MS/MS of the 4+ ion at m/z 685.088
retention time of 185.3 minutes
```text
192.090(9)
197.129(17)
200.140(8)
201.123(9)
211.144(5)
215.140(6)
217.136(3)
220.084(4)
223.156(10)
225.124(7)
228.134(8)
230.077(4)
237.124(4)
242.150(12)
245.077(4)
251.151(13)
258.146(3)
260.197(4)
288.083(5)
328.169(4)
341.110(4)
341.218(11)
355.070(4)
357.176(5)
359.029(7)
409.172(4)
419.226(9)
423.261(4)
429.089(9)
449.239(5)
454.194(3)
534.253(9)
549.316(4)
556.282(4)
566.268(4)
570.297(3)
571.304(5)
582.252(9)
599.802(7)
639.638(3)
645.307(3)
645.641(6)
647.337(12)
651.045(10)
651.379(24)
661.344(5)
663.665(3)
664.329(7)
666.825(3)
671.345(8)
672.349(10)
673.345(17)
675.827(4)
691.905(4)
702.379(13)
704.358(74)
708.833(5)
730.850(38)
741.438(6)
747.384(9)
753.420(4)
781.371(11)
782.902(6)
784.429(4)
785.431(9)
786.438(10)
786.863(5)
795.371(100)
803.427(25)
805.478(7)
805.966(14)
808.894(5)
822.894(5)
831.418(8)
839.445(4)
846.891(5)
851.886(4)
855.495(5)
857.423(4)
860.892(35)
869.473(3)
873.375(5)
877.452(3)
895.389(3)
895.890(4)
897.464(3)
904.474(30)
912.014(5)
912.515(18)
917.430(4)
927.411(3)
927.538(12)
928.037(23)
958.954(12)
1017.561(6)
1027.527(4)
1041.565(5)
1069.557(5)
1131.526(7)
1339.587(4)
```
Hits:
1) HLANLGGPHVDSFDEMLTVGLDNSAK, 99%
PTMs: none | Formula: C118H185N33O40S | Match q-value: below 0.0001 | Protein match: DNA-directed RNA polymerase I subunit RPA2 (Polr1B, P20028) | Protein positions: 31-56 | Measured neutral mass: 2736.323 Da | Order taken from the database: H1-L2, A3-L5, G6-H9, V10-D11, F13-D14, N23-K26
Ion assignments:
197.13 internal-LT-H2O
200.14 y2-H2O
201.12 y2-NH3
215.14 internal-LT
223.16 a2
228.13 internal-NL
230.08 internal-DN
245.08 internal-DE
251.15 b2
258.15 internal-TVG
419.23 y4
449.24 b9++
534.25 y5
549.32 b5
556.28 b11++
599.80 b12++
645.64 b18+++
647.34 y6
664.33 b13-H2O++
704.36 y7
730.85 b14++
786.86 b15-NH3++
795.37 b15++
803.43 y8
851.89 b16-H2O++
860.89 b16++
869.47 a9
897.46 b9
904.47 y9
917.43 b17++
958.95 b18-H2O++
1017.56 y10

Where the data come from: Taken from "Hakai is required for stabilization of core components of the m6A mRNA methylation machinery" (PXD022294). Material from Drosophila melanogaster was analysed. Recorded for this sample: strain: S2R+; material: cells; genotype: control knockdown (lacZ dsRNA). Proteolysis: trypsin. Instrument: Q Exactive Plus; fragmentation: HCD.